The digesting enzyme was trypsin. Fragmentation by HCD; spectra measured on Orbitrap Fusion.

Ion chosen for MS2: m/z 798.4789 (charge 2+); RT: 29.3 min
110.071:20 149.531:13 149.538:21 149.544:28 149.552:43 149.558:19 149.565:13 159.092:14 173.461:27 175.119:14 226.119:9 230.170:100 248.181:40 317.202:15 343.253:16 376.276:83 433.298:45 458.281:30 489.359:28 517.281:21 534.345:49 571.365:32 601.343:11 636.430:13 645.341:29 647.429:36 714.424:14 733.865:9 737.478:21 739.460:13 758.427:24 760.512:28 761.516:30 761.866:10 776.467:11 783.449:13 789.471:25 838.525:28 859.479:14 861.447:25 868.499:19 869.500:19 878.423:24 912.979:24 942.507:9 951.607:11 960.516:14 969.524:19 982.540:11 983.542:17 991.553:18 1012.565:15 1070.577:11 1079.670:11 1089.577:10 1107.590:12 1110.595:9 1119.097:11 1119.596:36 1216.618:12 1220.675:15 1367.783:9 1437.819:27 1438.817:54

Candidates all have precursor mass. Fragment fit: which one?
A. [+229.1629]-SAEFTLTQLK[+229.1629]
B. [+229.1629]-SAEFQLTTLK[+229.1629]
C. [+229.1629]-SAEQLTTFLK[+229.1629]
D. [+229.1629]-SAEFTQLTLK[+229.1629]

[+229.1629]-SAEQLTTFLK[+229.1629], choice C. b and y ions matched: 7 for A, 7 for B, 15 for C and 7 for D.

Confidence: 0.99
Explained peaks: intact tag 230.170, y1 376.276, b4 645.341, y2 489.359, y5 838.525, parent-H2O++ 789.471, b5 758.427, b3 517.281, y4 737.478, b1 317.202, b9 1220.675, b7 960.516, b6 859.479, y3 636.430, b8 1107.590, y6 951.607, y7 1079.670, b8-H2O 1089.577, b7-H2O 942.507